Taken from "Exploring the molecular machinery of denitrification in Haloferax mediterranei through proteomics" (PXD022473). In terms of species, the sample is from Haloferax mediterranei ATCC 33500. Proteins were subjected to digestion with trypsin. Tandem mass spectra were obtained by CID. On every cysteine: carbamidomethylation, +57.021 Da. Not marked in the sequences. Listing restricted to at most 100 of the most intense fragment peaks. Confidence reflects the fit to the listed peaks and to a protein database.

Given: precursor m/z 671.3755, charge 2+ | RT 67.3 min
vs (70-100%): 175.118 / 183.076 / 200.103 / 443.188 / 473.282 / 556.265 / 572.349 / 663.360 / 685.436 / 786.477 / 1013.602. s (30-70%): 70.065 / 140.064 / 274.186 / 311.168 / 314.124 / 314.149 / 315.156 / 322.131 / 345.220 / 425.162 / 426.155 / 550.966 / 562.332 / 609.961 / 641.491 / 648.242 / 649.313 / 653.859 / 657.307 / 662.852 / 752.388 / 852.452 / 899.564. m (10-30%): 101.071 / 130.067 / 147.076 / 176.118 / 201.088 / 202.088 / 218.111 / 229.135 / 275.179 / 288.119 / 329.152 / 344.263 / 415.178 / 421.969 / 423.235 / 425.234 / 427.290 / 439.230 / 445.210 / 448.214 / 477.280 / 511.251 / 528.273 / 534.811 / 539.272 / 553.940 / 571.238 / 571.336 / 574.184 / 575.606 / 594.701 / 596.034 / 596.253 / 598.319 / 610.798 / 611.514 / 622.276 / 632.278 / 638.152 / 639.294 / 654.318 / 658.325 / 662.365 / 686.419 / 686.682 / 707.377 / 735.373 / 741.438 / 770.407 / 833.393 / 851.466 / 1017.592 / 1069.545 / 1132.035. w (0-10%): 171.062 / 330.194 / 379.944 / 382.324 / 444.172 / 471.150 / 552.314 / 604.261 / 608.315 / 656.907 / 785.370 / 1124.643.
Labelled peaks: y1+ +R at 175.12 | y2+ +V at 274.19 | y3+ +A at 345.22 | y4+ +Q at 473.28 | y5+ +V at 572.35 | y6+ +I at 685.44 | y7+ +T at 786.48 | y8+ +L at 899.56 | y9+ +N at 1013.60 | y10++ +Q at 571.34 | b2+ +[+42.0106]-SA at 201.09 | b3+ +Q at 329.15 | b4+ +N at 443.19 | b5+ +L at 556.27 | b6+ +T at 657.31 | b7+ +I at 770.41 | y10-NH3+ at 1124.64 | y10-H2O++ at 562.33 | b2-H2O+ at 183.08 | b4-NH3+ at 426.16 | b7-H2O+ at 752.39 | b8-H2O+ at 851.47 | b8-NH3+ at 852.45 | a5+ at 528.27 | prec-H2O++ at 662.37 | prec-NH3++ at 662.85 | internal AQ at 200.10 | internal LTIV at 427.29 | immonium Q at 101.07 | prec-NH3++ isotope at 663.36
Top hit: [+42.0106]-SAQNLTIVQAVR (0.99)
PTMs: acetylation on the N-terminus | Molecular formula: C57H100N18O19 | Matched intensity: 53% | Cleavages seen: 10 of 11 | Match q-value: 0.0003 | From protein: 2-oxoisovalerate dehydrogenase (pdhB1, I3R8Q7) | Protein positions: 2-13 | Observed mass: 1340.736 Da | Order taken from the database: S1-A2